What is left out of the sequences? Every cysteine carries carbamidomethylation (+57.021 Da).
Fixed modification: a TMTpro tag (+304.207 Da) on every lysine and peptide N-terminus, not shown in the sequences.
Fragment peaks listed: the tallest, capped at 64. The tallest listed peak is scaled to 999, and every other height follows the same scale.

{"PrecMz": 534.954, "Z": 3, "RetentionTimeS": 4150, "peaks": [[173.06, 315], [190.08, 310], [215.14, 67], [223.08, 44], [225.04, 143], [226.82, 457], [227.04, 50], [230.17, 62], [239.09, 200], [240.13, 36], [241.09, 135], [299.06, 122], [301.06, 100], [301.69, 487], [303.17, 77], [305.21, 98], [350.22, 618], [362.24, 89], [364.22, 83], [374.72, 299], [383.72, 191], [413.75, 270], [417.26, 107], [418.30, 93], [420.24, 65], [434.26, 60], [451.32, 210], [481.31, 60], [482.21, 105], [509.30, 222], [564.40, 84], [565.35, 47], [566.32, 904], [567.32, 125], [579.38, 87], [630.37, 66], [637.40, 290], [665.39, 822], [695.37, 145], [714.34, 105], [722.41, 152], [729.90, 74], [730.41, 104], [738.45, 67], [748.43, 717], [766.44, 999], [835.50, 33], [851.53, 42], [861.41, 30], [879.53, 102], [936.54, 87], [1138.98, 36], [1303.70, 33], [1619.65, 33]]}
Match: DFM[+15.9949]FYGAK
Match probability: 0.90
Calculated monoisotopic mass: 1601.8409 Da; Matched intensity: 6%; Cleavages seen: 5 of 7; Species: Bdellovibrio bacteriovorus; Measured neutral mass: 1601.840 Da; Order taken from the database: F2-M3, G6-A7
Peaks accounted for: 305.21 (whole tag), 420.24 (b1), 451.32 (y1), 579.38 (y3), 714.34 (b3), 861.41 (b4)

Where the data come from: Species of origin: Bdellovibrio bacteriovorus HD100. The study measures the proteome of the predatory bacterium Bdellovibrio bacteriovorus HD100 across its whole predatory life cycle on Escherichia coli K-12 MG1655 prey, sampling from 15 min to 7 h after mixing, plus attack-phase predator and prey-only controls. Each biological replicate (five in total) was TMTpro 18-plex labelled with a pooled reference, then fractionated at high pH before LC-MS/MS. Conditions of this sample: strain: HD100 and K-12 MG1655; material: cell pellet; genotype: wild type; medium: Ca/HEPES buffer. The peptides result from digestion with trypsin. The data come from Orbitrap Fusion Lumos.